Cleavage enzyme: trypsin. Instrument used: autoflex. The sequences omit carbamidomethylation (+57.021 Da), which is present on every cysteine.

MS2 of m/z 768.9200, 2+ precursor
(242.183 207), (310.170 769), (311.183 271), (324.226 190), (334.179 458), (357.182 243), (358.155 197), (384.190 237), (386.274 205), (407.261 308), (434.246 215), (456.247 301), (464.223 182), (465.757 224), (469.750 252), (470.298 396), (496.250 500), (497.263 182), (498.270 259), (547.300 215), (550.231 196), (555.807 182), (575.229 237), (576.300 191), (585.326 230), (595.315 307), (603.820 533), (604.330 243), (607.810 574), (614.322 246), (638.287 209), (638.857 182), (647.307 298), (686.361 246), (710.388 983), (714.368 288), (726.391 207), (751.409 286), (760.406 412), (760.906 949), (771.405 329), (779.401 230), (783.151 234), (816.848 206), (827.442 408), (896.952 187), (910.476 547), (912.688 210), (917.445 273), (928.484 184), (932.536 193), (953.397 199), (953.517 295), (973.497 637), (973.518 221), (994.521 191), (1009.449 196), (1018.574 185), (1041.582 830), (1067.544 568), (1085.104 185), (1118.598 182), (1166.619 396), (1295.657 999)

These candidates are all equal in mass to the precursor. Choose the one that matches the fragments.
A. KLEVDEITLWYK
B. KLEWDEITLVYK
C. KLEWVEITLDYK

Answer: A
Match counts for b and y ions: 14 for A, 5 for B and 5 for C.

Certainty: 0.99
Labelled peaks: 1295.657 is y10+, 710.388 is y5+, 1041.582 is b9+, 310.170 is y2+, 1067.544 is y8+, 910.476 is b8-H2O+, 496.250 is y3+, 760.406 is precursor-NH3++, 827.442 is b7+, 470.298 is b4+, 1166.619 is y9+, 456.247 is b8-NH3++, 714.368 is b6+, 614.322 is b10++, 585.326 is b5+, 242.183 is b2+, 928.484 is b8+